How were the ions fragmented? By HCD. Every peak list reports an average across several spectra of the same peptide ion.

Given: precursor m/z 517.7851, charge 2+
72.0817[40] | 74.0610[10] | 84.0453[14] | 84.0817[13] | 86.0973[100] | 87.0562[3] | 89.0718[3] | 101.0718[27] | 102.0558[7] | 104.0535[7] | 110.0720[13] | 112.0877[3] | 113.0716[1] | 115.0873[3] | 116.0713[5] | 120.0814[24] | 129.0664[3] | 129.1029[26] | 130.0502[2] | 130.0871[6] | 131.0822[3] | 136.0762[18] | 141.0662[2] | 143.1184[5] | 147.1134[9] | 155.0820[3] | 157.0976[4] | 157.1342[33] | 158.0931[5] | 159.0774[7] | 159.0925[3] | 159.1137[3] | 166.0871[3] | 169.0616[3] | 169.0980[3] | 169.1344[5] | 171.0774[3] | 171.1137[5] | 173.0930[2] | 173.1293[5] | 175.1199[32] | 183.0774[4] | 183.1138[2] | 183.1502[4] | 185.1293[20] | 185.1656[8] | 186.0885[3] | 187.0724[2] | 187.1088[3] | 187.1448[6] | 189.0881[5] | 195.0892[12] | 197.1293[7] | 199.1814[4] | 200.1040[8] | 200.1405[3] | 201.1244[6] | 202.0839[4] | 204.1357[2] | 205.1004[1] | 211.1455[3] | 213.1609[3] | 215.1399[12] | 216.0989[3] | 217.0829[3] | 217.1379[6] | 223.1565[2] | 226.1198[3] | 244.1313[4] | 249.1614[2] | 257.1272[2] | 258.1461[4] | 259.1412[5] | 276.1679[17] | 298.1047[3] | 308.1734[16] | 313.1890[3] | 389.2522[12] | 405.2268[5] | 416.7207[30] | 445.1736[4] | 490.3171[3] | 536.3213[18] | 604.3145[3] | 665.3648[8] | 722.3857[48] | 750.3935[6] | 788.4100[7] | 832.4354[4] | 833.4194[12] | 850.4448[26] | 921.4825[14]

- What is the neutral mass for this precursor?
  With 1.00728 as the proton mass, (m/z − 1.00728) × 2 = 1033.556 Da.

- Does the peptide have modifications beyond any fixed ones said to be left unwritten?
  None to report.

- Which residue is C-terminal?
  Arginine, symbol R.

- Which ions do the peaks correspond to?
  m/z 175.1199: y1 +R
m/z 276.1679: y2 +T
m/z 389.2522: y3 +L
m/z 536.3213: y4 +F
m/z 665.3648: y5 +E
m/z 722.3857: y6 +G
m/z 850.4448: y7 +Q
m/z 921.4825: y8 +A
m/z 185.1293: b2 +LA
m/z 313.1890: b3 +Q
m/z 158.0931: y1-NH3
m/z 259.1412: y2-NH3
m/z 832.4354: y7-H2O
m/z 833.4194: y7-NH3
m/z 416.7207: y7-H2O 2+
m/z 157.1342: a2
m/z 159.0774: int(GE-CO)
m/z 169.0616: int(GE-H2O)
m/z 186.0885: int(QG)
m/z 187.0724: int(GE)
m/z 187.1448: int(LT-CO)
m/z 197.1293: int(LT-H2O)
m/z 200.1040: int(AQ)
m/z 215.1399: int(LT)
m/z 257.1272: int(AQG)
m/z 74.0610: imm(T)
m/z 84.0453: imm(E-H2O)
m/z 86.0973: imm(L/I)
m/z 101.0718: imm(Q)
m/z 102.0558: imm(E)
m/z 112.0877: imm(R-NH3)
m/z 120.0814: imm(F)

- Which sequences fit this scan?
  LAQGEFLTR
P(correct): 0.99
Lower-ranked matches: -

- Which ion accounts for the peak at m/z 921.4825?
  The peak at m/z 921.4825 is the ion y8, which here means the last 8 residues (AQGEFLTR), charge 1+.

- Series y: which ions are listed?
  y1, y2, y3, y4, y5, y6, y7 and y8.